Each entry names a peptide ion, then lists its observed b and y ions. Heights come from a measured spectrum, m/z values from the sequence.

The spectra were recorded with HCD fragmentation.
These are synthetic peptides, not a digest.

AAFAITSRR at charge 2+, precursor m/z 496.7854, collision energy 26
143.0815,189(b2) 175.1190,989(y1) 290.1499,799(b3) 316.6956,57(y5(2+)) 352.2141,252(y6(2+)) 361.1870,806(b4) 418.2521,162(y3) 425.7483,1000(y7(2+))
461.2669,318(y8(2+)) 474.2711,237(b5) 519.2997,499(y4) 575.3188,48(b6) 632.3839,393(y5) 703.4210,396(y6) 818.4519,587(b8) 850.4894,43(y7)

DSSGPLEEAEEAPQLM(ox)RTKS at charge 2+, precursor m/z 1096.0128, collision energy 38
203.0663,292(b2) 234.1448,115(y2) 335.1925,74(y3) 347.1198,181(b4) 444.1725,275(b5) 491.2936,419(y4) 557.2566,168(b6) 638.3290,177(y5)
686.2991,238(b7) 751.4131,122(y6) 815.3417,77(b8) 886.3788,89(b9) 976.5244,1000(y8) 1015.4214,61(b10) 1047.5615,364(y9) 1176.6041,191(y10)
1305.6467,123(y11) 1376.6838,170(y12) 1505.7264,98(y13)

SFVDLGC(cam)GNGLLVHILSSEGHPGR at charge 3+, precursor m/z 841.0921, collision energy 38
165.1002,82(y3(2+)) 175.1190,372(y1) 235.1077,1000(b2) 329.1932,522(y3) 334.1761,115(b3) 449.2031,94(b4) 466.2521,64(y4) 523.2736,299(y5)
595.3073,119(y11(2+)) 652.3162,75(y6) 739.3482,100(y7) 826.3802,451(y8) 939.4643,553(y9) 980.4945,97(y19(2+)) 1052.5483,432(y10) 1189.6073,633(y11)
1288.6757,313(y12) 1401.7598,162(y13)

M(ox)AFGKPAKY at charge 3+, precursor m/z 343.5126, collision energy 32
182.0812,386(y1) 219.0798,102(b2) 239.6366,790(y4(2+)) 276.1360,17(b5(2+)) 310.1761,866(y2) 332.1949,69(y6(2+)) 360.1809,66(b7(2+)) 366.1482,45(b3)
381.2133,513(y3) 405.7291,67(y7(2+)) 478.2660,1000(y4) 606.3610,41(y5) 663.3824,129(y6)

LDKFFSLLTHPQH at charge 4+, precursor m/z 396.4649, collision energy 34
156.0768,741(y1) 191.0977,39(y3(2+)) 229.1183,28(b2) 259.6271,121(y4(2+)) 284.1353,83(y2) 310.1510,92(y5(2+)) 357.2133,24(b3) 366.6930,101(y6(2+))
381.1881,1000(y3) 423.2350,62(y7(2+)) 426.2367,15(b7(2+)) 452.2471,11(y11(3+)) 466.7511,61(y8(2+)) 490.5894,4(y12(3+)) 504.2816,76(b4) 518.2470,84(y4)
540.2853,30(y9(2+)) 613.8195,9(y10(2+)) 619.2947,168(y5) 651.3501,15(b5) 732.3787,141(y6) 738.3821,35(b6) 845.4628,41(y7) 851.4662,10(b7)
932.4948,94(y8) 1079.5632,11(y9)

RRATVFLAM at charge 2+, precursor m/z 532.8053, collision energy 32
150.0583,849(y1) 221.0954,305(y2) 366.2192,595(b6(2+)) 422.7612,1000(b7(2+)) 458.2798,853(b8(2+)) 731.4311,146(b6) 844.5152,199(b7) 908.5023,200(y8)

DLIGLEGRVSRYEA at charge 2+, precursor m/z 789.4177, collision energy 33
229.1183,340(b2) 342.2024,69(b3) 382.1609,20(y3) 399.2238,148(b4) 469.2462,287(y8(2+)) 512.3079,35(b5) 533.7675,24(y9(2+)) 538.2620,22(y4)
590.3094,37(y10(2+)) 598.8409,147(b11(2+)) 618.8202,77(y11(2+)) 625.2940,61(y5) 641.3505,21(b6) 675.3622,82(y12(2+)) 680.3726,57(b12(2+)) 724.3624,82(y6)
731.9042,1000(y13(2+)) 744.8939,234(b13(2+)) 854.4730,27(b8) 1040.5735,15(b10) 1066.5276,16(y9) 1236.6332,15(y11)

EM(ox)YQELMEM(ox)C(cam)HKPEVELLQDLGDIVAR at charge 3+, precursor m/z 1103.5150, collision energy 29
175.1190,344(y1) 246.1561,155(y2) 277.0853,644(b2) 345.2245,151(y3) 440.1486,173(b3) 458.3085,702(y4) 568.2072,113(b4) 630.3569,493(y6)
697.2498,136(b5) 743.4410,989(y7) 810.3339,93(b6) 833.9542,196(y15(2+)) 858.4680,750(y8) 898.0016,173(y16(2+)) 966.5311,97(y17(2+)) 986.5266,1000(y9)
1046.5464,245(y18(2+)) 1099.6106,831(y10) 1120.0641,123(y19(2+)) 1184.5854,149(y20(2+)) 1212.6947,411(y11) 1250.1057,226(y21(2+)) 1306.6477,192(y22(2+)) 1341.7373,285(y12)
1371.1689,183(y23(2+)) 1516.7300,87(y25(2+)) 1666.9010,803(y15)

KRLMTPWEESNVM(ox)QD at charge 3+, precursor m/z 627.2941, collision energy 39
134.0448,1000(y1) 262.1034,491(y2) 285.2033,84(b2) 364.2178,126(b6(2+)) 409.1388,144(y3) 457.2575,159(b7(2+)) 521.7787,258(b8(2+)) 529.3279,124(b4)
586.3000,195(b9(2+)) 629.8161,189(b10(2+)) 630.3755,313(b5) 686.8375,341(b11(2+)) 913.5076,226(b7) 1042.5503,169(b8) 1372.6678,93(b11)

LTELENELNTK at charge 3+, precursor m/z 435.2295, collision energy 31
147.1128,600(y1) 215.1390,747(b2) 238.1474,63(y4(2+)) 248.1605,79(y2) 362.2034,231(y3) 457.2657,1000(b4) 475.2875,223(y4) 586.3083,392(b5)
604.3301,113(y5) 700.3512,376(b6) 718.3730,71(y6) 829.3938,128(b7)

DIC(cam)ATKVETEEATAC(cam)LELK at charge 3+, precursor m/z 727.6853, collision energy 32
147.1128,423(y1) 229.1183,546(b2) 260.1969,451(y2) 389.1489,427(b3) 389.2395,148(y3) 502.3235,301(y4) 561.2337,87(b5) 662.3542,749(y5)
689.3287,275(b6) 733.3913,927(y6) 788.3971,129(b7) 834.4390,1000(y7) 861.4349,300(y15(2+)) 905.4761,856(y8) 917.4397,326(b8) 976.9688,463(y17(2+))
1034.5187,338(y9) 1163.5613,270(y10)